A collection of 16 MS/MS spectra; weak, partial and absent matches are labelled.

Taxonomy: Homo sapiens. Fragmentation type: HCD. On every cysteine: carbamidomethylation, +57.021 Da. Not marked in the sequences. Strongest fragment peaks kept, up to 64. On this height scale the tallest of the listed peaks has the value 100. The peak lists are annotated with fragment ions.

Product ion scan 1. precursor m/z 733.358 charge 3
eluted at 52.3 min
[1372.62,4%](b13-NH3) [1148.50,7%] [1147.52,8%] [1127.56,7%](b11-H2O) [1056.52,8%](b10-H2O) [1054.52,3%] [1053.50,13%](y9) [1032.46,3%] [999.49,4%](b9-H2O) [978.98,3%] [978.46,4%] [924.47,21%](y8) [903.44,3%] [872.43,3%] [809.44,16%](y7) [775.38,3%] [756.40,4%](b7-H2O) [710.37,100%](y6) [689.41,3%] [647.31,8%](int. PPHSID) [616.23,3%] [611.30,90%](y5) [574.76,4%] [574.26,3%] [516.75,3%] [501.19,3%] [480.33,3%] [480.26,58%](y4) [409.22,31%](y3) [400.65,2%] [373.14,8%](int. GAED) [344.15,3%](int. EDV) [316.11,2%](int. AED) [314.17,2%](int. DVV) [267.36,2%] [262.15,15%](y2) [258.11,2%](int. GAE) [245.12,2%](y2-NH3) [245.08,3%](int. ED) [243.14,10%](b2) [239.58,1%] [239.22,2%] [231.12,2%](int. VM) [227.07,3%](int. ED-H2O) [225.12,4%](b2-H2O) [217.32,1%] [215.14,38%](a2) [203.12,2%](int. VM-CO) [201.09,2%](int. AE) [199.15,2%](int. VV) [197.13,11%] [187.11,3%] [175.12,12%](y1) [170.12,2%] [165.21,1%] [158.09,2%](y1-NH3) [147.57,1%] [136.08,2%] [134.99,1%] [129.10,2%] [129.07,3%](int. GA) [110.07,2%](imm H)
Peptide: Q[Deamidated]LPPHSIDQGAEDVVMAFSR
Confidence in the match: 0.98

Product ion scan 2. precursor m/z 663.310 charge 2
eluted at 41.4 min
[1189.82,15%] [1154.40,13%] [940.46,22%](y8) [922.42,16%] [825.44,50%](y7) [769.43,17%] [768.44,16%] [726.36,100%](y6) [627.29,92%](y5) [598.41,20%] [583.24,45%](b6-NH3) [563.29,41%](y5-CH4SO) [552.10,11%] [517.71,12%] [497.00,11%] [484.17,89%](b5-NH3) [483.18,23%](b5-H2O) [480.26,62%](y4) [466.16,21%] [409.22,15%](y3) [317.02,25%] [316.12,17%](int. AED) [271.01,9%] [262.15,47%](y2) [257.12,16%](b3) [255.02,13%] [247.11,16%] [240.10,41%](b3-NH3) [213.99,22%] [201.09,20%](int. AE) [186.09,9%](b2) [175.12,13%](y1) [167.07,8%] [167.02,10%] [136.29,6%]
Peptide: QGAEDVVM[Oxidation]AFSR
Confidence in the match: 0.99

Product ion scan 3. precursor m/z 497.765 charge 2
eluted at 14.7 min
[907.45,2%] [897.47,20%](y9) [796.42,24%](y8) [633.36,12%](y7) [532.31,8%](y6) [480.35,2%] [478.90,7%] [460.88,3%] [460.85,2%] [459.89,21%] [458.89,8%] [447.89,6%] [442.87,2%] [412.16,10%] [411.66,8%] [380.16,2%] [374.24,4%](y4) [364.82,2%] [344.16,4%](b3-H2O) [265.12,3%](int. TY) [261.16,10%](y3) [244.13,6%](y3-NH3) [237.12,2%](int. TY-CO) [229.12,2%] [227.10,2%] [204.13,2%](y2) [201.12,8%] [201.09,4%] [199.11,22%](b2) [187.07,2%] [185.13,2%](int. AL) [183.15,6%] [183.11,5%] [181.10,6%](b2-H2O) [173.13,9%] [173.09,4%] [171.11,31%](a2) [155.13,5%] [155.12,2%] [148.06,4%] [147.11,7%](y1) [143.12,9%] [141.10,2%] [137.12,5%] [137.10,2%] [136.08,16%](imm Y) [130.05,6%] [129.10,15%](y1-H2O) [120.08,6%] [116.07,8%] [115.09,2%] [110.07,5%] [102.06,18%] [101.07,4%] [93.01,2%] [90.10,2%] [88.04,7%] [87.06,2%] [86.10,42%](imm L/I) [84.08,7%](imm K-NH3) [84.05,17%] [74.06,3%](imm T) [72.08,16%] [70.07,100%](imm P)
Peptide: PTYTSALGGK
Confidence in the match: 0.99

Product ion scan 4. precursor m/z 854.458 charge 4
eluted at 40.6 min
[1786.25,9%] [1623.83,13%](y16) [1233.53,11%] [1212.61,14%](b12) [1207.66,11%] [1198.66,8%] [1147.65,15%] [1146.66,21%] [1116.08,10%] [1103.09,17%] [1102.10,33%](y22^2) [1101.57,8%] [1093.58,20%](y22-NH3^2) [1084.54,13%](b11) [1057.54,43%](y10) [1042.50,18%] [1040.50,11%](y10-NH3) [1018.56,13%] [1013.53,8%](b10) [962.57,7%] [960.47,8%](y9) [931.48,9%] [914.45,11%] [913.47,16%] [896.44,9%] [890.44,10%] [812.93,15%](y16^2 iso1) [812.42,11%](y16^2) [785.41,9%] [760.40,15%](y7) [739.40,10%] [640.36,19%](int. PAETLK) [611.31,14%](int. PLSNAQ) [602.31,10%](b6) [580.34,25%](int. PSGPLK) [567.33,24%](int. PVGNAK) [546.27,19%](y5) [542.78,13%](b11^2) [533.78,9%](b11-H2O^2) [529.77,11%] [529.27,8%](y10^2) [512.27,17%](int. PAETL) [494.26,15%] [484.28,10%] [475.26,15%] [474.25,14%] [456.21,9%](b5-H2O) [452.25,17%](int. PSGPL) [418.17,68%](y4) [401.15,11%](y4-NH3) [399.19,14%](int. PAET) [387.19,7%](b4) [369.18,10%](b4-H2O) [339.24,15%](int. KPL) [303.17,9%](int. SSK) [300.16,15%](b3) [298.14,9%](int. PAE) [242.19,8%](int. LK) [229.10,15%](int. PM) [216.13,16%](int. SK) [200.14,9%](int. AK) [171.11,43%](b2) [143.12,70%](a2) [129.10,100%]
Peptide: AVESSKPLSNAQPSGPLKPVGNAKPAETLKPMGN
Confidence in the match: 0.90

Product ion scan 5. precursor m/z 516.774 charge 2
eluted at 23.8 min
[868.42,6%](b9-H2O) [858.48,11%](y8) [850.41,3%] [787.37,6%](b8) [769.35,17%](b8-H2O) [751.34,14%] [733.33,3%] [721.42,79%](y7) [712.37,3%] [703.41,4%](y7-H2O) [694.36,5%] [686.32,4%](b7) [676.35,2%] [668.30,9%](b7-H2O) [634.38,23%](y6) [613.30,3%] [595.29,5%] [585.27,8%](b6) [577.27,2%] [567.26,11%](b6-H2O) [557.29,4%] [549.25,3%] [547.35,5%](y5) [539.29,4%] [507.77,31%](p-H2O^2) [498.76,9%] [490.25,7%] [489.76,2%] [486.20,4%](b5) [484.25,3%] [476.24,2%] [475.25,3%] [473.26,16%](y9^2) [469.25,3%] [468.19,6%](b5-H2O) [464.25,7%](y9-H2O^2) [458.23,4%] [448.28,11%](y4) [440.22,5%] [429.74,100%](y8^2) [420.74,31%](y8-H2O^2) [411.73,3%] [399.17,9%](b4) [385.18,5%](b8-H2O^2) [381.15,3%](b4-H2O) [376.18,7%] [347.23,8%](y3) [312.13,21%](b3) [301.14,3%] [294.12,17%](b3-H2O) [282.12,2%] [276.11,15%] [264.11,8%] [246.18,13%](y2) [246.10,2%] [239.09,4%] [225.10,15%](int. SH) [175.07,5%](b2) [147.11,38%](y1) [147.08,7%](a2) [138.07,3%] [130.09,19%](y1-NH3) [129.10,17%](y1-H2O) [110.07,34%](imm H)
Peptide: SSHSSVTTVK
Confidence in the match: 0.99

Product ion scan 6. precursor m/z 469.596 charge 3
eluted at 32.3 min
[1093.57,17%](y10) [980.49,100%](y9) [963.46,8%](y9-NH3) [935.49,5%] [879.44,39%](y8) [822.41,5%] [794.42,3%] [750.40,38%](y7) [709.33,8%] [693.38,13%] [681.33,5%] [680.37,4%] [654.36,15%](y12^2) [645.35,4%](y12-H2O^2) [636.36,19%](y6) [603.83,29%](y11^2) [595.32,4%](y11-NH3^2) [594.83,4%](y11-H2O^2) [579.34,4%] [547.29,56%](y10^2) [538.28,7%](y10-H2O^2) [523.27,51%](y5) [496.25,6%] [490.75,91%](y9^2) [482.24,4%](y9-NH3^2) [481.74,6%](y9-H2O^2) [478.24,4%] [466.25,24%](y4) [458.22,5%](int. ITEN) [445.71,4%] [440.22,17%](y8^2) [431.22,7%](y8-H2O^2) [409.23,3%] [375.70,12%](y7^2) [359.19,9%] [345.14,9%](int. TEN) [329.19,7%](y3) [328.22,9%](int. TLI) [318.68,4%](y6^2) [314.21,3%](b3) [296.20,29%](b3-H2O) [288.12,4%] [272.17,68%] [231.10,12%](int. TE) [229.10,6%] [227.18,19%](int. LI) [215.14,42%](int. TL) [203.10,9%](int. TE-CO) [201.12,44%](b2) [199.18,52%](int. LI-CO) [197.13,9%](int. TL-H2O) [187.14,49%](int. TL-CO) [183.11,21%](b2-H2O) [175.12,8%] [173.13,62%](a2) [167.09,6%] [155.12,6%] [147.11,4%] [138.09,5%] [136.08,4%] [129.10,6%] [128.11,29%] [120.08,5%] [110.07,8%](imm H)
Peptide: VTLITENLGHPRG
Confidence in the match: 0.99

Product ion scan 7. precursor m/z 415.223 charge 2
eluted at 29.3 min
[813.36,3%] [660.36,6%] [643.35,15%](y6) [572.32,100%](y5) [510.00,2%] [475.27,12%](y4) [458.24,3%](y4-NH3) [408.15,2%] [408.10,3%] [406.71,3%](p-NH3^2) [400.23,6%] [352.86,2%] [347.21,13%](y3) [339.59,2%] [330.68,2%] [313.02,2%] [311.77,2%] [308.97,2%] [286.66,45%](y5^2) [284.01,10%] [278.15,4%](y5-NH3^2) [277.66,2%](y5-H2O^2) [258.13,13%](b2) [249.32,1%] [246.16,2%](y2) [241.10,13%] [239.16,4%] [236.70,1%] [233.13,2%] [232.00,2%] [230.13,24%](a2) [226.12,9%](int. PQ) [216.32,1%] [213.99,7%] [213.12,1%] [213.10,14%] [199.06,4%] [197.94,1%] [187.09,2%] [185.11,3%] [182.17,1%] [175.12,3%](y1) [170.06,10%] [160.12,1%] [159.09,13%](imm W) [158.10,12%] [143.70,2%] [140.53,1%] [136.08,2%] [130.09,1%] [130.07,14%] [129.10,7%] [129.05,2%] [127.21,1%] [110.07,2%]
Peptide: WAPQTAR
Confidence in the match: 0.99

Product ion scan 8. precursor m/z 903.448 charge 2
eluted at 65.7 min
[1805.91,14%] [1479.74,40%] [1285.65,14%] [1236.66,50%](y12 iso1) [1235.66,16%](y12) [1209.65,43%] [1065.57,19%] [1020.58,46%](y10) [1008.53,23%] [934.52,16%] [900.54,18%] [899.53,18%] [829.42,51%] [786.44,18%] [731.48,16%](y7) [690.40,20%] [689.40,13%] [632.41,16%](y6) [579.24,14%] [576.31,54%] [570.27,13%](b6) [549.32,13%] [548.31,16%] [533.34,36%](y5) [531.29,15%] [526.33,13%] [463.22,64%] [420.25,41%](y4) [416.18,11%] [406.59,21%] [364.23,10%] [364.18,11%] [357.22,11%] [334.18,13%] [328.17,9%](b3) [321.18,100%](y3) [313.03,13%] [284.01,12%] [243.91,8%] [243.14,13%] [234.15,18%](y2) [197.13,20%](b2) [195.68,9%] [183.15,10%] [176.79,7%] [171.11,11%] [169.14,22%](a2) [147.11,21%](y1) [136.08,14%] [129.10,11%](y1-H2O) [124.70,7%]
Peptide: PVMGGQSQSSDVVIVSSK selected as M+1
Confidence in the match: 0.45
Next best: PVMGGQSQ[Deamidated]SSDVVIVSSK - 0.35; PVMGGQ[Deamidated]SQSSDVVIVSSK - 0.05

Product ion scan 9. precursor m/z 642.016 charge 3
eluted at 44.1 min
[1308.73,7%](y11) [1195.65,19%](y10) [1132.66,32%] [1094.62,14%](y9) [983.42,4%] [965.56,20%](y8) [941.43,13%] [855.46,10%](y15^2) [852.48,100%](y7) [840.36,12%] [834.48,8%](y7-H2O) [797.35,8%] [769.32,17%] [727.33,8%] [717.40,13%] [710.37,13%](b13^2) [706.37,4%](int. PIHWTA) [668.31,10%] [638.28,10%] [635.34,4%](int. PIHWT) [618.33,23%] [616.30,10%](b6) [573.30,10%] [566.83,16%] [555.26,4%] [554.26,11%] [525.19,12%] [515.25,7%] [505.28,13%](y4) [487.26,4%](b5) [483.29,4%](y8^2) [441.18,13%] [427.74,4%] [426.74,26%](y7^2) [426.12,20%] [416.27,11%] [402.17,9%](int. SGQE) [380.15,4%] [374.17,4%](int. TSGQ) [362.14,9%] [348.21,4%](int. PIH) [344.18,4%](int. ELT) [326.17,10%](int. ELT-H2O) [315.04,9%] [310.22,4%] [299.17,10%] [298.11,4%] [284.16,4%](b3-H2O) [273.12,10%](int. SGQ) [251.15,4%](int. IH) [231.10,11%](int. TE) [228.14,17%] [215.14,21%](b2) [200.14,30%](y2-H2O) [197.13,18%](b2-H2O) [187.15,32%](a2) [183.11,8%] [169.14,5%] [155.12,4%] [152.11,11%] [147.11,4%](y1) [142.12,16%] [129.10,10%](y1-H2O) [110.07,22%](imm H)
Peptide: LTSGQELTEIPIHWTAK
Confidence in the match: 0.99

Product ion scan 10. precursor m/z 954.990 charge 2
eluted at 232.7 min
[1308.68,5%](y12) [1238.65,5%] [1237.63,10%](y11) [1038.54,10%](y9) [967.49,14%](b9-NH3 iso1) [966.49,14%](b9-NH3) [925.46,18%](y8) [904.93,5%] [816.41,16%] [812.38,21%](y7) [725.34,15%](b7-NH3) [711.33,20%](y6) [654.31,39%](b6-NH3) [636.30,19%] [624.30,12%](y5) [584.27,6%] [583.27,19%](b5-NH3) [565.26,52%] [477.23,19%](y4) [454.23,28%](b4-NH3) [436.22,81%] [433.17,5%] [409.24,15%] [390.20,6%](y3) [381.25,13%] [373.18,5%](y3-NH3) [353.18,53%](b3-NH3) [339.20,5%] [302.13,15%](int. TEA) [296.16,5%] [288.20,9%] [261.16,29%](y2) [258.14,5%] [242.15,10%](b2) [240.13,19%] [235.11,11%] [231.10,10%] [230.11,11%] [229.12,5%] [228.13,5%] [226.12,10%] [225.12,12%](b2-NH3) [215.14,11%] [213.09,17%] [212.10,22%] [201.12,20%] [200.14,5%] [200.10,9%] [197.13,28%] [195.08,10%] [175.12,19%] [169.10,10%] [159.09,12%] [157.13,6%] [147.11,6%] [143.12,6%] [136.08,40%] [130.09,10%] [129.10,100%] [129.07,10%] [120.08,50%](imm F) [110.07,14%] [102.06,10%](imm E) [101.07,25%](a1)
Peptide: QIQTEAAQLLTSFSEKN selected as M+1
Confidence in the match: 0.90

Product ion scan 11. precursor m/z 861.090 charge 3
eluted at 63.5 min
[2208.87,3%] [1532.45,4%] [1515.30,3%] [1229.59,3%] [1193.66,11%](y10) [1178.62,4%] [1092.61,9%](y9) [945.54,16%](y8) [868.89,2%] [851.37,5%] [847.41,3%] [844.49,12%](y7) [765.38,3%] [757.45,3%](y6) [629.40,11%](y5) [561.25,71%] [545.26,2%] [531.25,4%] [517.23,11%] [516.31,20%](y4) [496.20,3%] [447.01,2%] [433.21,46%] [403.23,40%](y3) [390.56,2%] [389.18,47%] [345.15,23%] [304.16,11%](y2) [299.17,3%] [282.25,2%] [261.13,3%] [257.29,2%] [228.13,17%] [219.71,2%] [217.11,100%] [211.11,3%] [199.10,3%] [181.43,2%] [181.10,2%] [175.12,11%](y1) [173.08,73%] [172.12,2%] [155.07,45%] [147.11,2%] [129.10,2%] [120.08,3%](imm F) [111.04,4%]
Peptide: FFQRSSVQ[Deamidated]EFMTFTSQLIVER
Confidence in the match: 0.35
Next best: FFQRSSVQEFMTFTSQLIVER selected as M+1 - 0.30; FFQ[Deamidated]RSSVQEFMTFTSQLIVER - 0.20

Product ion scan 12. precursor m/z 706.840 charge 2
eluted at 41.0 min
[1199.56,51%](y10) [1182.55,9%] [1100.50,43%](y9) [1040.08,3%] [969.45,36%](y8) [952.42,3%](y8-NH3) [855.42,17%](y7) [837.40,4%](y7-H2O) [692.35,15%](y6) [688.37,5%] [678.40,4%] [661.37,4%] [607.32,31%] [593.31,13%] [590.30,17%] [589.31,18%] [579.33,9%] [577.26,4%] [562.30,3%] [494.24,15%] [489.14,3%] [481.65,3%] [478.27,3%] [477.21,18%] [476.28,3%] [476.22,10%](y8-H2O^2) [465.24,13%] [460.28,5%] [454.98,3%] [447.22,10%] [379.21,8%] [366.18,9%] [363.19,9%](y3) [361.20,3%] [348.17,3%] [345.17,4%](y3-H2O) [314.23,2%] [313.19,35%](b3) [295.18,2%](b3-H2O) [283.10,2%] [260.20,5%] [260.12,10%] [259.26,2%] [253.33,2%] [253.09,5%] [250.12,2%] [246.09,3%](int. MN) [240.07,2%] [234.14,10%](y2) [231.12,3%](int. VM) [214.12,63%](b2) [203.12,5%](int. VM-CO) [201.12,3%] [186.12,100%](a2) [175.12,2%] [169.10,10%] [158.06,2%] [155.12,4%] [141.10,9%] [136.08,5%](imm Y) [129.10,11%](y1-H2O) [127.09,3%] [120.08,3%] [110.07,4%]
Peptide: NVVMNYSEIESK
Confidence in the match: 0.99

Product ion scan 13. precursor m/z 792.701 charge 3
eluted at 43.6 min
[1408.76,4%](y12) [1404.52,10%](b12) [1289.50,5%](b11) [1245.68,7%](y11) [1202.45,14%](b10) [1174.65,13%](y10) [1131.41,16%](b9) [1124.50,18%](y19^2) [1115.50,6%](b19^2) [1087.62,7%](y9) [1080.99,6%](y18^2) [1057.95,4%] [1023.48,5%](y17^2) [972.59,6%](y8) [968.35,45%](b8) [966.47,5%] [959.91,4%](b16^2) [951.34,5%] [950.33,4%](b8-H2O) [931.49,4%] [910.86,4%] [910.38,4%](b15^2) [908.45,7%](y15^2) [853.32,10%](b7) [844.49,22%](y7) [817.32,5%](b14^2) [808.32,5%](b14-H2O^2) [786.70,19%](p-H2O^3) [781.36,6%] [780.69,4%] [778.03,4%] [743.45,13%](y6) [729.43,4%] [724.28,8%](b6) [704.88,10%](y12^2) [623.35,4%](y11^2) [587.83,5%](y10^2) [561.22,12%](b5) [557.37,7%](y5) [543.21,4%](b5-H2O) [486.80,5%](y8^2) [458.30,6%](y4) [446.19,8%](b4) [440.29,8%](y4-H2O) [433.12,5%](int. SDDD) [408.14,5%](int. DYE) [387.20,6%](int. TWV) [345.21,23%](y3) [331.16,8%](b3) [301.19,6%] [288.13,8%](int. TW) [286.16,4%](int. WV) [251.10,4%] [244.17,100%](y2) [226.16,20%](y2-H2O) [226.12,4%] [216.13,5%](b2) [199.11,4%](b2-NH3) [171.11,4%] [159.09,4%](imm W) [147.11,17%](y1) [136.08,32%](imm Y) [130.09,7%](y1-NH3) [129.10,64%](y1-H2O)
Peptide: KSDDDYEDYASN[Deamidated]KTWVLTPK
Confidence in the match: 0.99

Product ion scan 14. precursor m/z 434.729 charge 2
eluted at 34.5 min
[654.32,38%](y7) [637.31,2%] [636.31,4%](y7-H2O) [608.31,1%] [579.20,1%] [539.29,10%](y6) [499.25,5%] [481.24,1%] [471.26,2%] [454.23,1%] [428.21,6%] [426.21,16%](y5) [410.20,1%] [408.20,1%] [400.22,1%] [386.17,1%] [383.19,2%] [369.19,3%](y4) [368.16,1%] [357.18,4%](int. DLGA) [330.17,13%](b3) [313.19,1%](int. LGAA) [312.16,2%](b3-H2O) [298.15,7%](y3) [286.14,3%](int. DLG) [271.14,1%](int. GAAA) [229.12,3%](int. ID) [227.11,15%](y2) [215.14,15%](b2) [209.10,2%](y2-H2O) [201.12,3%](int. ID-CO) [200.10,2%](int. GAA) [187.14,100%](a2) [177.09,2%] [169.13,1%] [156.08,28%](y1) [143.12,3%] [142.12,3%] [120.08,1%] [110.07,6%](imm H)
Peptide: TIDLGAAAH
Confidence in the match: 0.99

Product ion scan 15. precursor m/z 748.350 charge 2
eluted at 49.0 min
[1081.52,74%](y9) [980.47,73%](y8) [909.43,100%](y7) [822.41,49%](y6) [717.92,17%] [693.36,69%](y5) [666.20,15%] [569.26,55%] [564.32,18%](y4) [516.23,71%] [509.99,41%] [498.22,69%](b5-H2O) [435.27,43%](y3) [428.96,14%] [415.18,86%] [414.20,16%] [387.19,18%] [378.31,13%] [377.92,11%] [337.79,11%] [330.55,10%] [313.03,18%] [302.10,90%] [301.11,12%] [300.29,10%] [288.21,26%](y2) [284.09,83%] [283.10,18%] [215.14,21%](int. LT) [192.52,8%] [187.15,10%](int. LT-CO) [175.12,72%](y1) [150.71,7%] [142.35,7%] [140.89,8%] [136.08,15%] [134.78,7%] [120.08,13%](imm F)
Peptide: [Carbamyl]-GSNLTASEEEFLR
Confidence in the match: 0.90

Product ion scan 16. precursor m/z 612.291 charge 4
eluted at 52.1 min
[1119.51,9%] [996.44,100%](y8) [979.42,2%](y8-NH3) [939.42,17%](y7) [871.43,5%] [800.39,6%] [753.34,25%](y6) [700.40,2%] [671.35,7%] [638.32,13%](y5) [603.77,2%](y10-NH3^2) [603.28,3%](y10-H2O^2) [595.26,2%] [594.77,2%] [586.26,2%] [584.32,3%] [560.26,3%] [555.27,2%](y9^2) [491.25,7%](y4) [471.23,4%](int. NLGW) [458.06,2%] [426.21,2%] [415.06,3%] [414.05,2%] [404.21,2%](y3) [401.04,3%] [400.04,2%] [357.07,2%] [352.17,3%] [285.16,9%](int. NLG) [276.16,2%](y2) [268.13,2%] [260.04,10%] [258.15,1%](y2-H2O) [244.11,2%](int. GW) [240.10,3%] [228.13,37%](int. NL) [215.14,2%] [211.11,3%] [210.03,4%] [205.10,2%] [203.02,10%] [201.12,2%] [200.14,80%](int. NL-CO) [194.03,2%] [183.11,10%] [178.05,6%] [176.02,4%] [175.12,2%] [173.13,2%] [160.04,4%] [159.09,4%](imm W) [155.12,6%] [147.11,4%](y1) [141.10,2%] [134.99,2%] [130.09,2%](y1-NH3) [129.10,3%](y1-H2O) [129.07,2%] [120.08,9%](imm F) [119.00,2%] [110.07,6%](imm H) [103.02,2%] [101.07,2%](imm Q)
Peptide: VDGLHSSEELRNLGWDFSQEK
Confidence in the match: 0.90